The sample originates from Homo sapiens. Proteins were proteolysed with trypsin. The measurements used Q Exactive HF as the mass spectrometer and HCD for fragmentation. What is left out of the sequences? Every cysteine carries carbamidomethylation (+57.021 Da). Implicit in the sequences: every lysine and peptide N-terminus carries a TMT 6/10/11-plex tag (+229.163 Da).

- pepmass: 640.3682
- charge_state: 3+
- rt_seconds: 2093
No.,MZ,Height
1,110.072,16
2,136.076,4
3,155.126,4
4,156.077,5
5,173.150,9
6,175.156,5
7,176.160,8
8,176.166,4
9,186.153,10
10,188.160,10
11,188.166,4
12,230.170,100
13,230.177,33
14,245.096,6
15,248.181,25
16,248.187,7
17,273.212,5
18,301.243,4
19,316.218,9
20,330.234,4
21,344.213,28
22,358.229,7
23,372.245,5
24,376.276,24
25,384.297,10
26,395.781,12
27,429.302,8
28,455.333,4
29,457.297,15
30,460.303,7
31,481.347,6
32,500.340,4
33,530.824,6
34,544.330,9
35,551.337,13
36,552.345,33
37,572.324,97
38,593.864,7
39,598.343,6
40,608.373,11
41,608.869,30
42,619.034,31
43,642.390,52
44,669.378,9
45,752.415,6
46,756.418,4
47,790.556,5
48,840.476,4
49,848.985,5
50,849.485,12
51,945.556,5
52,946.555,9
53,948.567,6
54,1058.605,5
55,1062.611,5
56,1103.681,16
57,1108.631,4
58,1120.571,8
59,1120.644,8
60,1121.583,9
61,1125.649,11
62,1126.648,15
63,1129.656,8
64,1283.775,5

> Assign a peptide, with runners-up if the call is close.
NLDPM(ox)PSEGKK, 0.99

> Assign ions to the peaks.
intact tag (230.170), a1 (316.218), b1 (344.213), y1 (376.276), y3^2 (395.781), a2 (429.302), b2 (457.297), y4^2 (460.303), a3 (544.330), y6^2 (552.345), b3 (572.324), p-CH4SO^3 (619.034), b4 (669.378), b5-CH4SO (752.415), y3 (790.556), y6 (1103.681), y8-CH4SO (1283.775)